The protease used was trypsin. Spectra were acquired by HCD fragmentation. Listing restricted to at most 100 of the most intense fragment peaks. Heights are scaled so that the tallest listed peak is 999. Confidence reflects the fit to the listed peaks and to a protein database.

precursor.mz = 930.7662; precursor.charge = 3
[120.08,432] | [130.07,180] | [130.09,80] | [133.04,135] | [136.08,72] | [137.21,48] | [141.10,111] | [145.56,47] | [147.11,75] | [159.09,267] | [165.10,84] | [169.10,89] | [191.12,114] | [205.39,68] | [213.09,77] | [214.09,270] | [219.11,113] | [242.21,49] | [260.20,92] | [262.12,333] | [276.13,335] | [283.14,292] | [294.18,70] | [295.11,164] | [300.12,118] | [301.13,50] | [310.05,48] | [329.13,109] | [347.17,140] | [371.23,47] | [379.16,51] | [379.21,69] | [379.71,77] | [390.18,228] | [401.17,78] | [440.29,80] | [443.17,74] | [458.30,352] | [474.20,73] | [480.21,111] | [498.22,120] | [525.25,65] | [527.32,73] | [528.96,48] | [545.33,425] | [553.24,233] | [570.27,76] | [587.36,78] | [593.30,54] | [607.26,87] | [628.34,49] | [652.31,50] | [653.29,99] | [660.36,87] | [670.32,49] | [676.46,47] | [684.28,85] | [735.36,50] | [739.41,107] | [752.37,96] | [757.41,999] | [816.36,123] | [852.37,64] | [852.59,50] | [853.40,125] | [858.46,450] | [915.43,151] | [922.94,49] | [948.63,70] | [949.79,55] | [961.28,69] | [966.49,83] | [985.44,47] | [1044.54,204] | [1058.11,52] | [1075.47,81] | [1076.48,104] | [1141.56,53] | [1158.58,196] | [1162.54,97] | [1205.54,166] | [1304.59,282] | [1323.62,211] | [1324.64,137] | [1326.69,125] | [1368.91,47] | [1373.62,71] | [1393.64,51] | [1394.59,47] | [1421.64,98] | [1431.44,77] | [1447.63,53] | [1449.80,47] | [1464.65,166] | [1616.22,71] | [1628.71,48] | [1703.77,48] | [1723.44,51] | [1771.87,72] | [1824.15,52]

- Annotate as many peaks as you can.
  y1 +K at 147.11, y2 +I at 260.20, y4 +PT at 458.30, y5 +S at 545.33, y6 +D at 660.36, y7 +P at 757.41, y7^2+ at 379.21, y8 +T at 858.46, y9 +W at 1044.54, y10 +N at 1158.58, y12 +PA at 1326.69, b2 +(carb)-AF at 262.12, b3 +Q at 390.18, b4 +Y at 553.24, b5 +V at 652.31, b9 at 1076.48, b10 +E at 1205.54, b11 +V at 1304.59, b12 +C(cam) at 1464.65, y1-NH3 at 130.09, y4-H2O at 440.29, y5-H2O at 527.32, y7-H2O at 739.41, y10-NH3 at 1141.56, a4 at 525.25, PA-CO internal at 141.10, PA internal at 169.10, PD internal at 213.09, FQ internal at 276.13, PAN internal at 283.14, PDS internal at 300.12, NW internal at 301.13, C(cam)PA internal at 329.13, TPDS internal at 401.17, C(cam)PAN internal at 443.17, PDSPT internal at 498.22, PANWT internal at 570.27, F immonium at 120.08, C(cam) immonium at 133.04, Y immonium at 136.08, W immonium at 159.09

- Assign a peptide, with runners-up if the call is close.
  (carb)-AFQYVETHGEVC(cam)PANWTPDSPTIK - 99%

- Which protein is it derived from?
  Thioredoxin-dependent peroxide reductase, mitochondrial (PRDX3, P30048), residues 218 to 241.

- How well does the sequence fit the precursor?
  Error +0.4 ppm vs. calculated m/z 930.7658.

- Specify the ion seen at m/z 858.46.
  You are looking at y8 at m/z 858.46, which corresponds to the last 8 residues (TPDSPTIK), charge 1+.

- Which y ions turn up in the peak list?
  y1, y2, y4, y5, y6, y7, y8, y9, y10 and y12.